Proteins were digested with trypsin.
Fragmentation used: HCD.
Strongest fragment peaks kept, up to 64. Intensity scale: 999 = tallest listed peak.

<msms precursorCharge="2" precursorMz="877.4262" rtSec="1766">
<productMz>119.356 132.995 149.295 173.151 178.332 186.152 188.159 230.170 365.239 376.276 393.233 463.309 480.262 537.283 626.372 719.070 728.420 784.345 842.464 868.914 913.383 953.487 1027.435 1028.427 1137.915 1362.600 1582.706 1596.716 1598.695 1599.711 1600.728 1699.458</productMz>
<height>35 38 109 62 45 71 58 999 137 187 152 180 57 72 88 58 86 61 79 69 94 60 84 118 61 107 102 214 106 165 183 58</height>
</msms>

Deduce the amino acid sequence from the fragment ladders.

The precursor's neutral mass is 1752.838 Da, given m/z 877.4262 and charge 2+.

The y ladder begins at 19.018 (water plus a proton) and is read from the C-terminus:
y1 376.276: +357.258 = K(+229.16)
y2 463.309: +87.033 = S
y3 626.372: +163.063 = Y
Mass difference, last y ion to MH+: 1127.47 = residues not identified by this step

b series, read from the N-terminus, beginning at a proton (1.007):
b1 393.233: +392.226 = Y with the terminal +229.16
b2 480.262: +87.029 = S
b3 537.283: +57.021 = G
b5 784.345: +247.062 = possibly C(+57.02) + S
b6 913.383: +129.038 = E
b7 1027.435: +114.052 = N

Across the two ladders, b 1027.435 to the complement of y 626.372: 101.05 = T

These singly charged ions give only part of the sequence: (+229.16)-YSG<gap 247.062>ENTYSK(+229.16).

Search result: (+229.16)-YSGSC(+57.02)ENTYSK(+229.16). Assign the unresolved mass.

247.062 = SC(+57.02) (calculated 247.063)
The peptide's calculated mass is 1752.839 Da.

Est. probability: 0.99
Ion assignments: 230.170 -> cleaved tag; 376.276 -> y1; 463.309 -> y2; 393.233 -> b1; 365.239 -> a1; 913.383 -> b6; 626.372 -> y3; 1027.435 -> b7; 537.283 -> b3; 868.914 -> p-NH3(2+); 784.345 -> b5; 953.487 -> y6-NH3; 480.262 -> b2